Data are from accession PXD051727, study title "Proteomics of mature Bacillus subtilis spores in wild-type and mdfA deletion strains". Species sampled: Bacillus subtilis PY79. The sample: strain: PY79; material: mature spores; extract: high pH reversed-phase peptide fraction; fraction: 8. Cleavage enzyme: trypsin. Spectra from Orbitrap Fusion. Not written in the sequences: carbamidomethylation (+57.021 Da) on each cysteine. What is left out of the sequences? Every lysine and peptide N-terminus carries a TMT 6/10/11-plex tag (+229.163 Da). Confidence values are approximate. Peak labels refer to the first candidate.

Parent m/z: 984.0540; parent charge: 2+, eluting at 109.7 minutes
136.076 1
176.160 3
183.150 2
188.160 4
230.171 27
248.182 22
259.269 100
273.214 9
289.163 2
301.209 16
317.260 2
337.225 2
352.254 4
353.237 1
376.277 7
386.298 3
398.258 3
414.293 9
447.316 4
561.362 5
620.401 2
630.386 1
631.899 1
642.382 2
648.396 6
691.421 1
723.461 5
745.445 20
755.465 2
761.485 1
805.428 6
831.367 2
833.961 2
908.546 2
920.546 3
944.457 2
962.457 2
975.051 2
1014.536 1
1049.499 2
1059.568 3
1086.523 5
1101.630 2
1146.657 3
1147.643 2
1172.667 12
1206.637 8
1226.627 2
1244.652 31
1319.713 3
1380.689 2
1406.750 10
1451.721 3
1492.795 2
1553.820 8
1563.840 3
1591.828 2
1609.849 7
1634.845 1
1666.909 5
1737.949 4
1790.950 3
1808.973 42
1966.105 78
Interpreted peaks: {"y1": 376.28, "y2": 447.32, "y4": 723.46, "y7": 1059.57, "y8": 1206.64, "y9": 1319.71, "y10": 1406.75, "y11": 1553.82, "y12": 1666.91, "y12^2": 833.96, "b1": 301.21, "b2": 414.29, "b3": 561.36, "b4": 648.40, "b5": 761.49, "b6": 908.55, "b9": 1244.65, "b12": 1591.83, "b4-H2O": 630.39, "b9-H2O": 1226.63, "a1": 273.21, "a2": 386.30, "a4": 620.40, "a12": 1563.84, "precursor-H2O^2": 975.05, "imm. Y": 136.08, "tag ion": 230.17}
Peptide call: ALFSIFAQDYLAK and a sodium ion in place of a proton (+21.982 Da), position not fixed by the fragments, probability 90%
Protein's organism: Bacillus subtilis; Observed mass: 1966.093 Da